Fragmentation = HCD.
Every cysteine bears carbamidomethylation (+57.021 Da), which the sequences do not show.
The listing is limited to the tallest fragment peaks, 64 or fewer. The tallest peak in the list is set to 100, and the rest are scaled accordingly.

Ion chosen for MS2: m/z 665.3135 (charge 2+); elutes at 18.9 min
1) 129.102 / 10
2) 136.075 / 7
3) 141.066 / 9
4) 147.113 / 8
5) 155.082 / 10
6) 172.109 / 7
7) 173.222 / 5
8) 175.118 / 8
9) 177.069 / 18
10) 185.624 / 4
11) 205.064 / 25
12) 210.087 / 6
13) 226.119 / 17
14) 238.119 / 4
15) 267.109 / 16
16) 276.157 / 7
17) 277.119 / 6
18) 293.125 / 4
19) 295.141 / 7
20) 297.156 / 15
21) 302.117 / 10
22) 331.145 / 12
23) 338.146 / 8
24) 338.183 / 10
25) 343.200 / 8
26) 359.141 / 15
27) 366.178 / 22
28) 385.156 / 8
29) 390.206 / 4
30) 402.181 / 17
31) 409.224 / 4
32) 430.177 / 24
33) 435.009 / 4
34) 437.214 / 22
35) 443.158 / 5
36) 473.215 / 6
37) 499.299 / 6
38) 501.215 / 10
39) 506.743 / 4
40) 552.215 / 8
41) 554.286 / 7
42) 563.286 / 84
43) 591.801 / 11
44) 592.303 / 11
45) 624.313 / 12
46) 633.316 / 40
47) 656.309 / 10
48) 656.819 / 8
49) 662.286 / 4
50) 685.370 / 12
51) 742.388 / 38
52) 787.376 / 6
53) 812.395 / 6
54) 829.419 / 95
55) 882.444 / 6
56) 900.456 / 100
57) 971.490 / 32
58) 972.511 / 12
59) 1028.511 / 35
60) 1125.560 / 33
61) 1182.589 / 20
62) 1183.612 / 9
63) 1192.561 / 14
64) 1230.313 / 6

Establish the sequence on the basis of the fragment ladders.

A neutral mass of 1328.612 Da follows from the precursor at m/z 665.3135 with charge 2+.

Beginning at water plus a proton (19.018), read the y ions from the C-terminus:
y ion 343.200: +324.182 = residues not identified by this step
y ion 499.299: +156.099 = R
y ion 685.370: +186.071 = a gap consistent with W, or A + D, or E + G
y ion 742.388: +57.018 = G
y ion 829.419: +87.031 = S
y ion 900.456: +71.037 = A
y ion 971.490: +71.034 = A
y ion 1028.511: +57.021 = G
y ion 1125.560: +97.049 = P
y ion 1182.589: +57.029 = G
Last y -> MH+ (whole peptide): 147.03 = M(+15.99)

b series, reading in from the N-terminus, initial value a proton (1.007):
b2 205.064: +204.057 = a gap consistent with G + M(+15.99)
b3 302.117: +97.053 = P
b4 359.141: +57.024 = G
b5 430.177: +71.036 = A
b6 501.215: +71.038 = A

Sequence with mass gaps: M[Oxidation]GPGAASG[gap 186.071]R[gap 324.182].

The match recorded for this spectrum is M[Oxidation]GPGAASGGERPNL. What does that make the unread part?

Gap 186.071 -> GE (186.064)
Gap 324.182 -> PNL (324.180)
Whole peptide: calculated 1328.614 Da, measured 1328.612.

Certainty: confident, 99%
Assignments: 343.20 -> y3 +PNL, 499.30 -> y4 +R, 685.37 -> y6 +GE, 742.39 -> y7 +G, 829.42 -> y8 +S, 900.46 -> y9 +A, 971.49 -> y10 +A, 1028.51 -> y11 +G, 1125.56 -> y12 +P, 563.29 -> y12++, 1182.59 -> y13 +G, 591.80 -> y13++, 205.06 -> b2 +M[Oxidation]G, 302.12 -> b3 +P, 359.14 -> b4 +G, 430.18 -> b5 +A, 501.22 -> b6 +A, 812.40 -> y8-NH3, 882.44 -> y9-H2O, 554.29 -> y12-H2O++, 141.07 -> b2-CH4SO, 238.12 -> b3-CH4SO, 295.14 -> b4-CH4SO, 366.18 -> b5-CH4SO, 437.21 -> b6-CH4SO, 177.07 -> a2, 331.15 -> a4, 402.18 -> a5, 473.22 -> a6, 633.32 -> prec-CH4SO++, 656.31 -> prec-H2O++, 155.08 -> internal GP, 226.12 -> internal PGA, 297.16 -> internal PGAA, 592.30 -> y13++ iso1